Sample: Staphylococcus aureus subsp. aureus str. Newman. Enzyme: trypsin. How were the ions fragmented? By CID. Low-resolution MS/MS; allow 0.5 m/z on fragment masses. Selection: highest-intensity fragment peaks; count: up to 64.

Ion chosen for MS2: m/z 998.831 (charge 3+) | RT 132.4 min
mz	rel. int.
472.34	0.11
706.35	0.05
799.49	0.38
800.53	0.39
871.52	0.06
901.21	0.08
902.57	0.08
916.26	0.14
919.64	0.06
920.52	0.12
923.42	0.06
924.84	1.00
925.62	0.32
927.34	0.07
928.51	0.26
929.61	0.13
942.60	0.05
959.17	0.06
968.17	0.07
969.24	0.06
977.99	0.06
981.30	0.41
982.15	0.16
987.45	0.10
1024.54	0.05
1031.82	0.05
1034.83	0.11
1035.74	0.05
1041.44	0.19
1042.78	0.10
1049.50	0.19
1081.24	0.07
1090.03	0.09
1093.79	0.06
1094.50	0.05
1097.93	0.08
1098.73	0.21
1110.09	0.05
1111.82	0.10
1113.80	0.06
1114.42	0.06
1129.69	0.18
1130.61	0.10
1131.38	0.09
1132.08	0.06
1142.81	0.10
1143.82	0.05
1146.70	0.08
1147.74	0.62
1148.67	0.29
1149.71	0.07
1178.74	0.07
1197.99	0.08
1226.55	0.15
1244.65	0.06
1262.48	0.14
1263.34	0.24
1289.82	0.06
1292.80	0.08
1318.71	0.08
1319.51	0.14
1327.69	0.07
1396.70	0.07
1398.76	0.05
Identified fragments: 472.34 y4, 799.49 y7, 800.53 b7, 924.84 y16^2, 927.34 b16^2, 928.51 y8, 929.61 y8 13C, 981.30 y17^2, 1024.54 y9-NH3, 1041.44 y9, 1129.69 b10-H2O, 1130.61 b10-H2O 13C, 1142.81 y10, 1143.82 y10 13C, 1147.74 b10 or y20^2, 1197.99 y21^2, 1244.65 b11, 1262.48 b22^2 or y22^2, 1318.71 b23^2
Rank 1: DINKETVSFIPNYDDTTLEPMVLPSR (confidence 0.90)
Modifications: none | Molecular formula: C132H208N32O45S | Intensity explained: 50% | Bond coverage: 11 of 25 | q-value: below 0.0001 | Precursor neutral mass: 2993.471 Da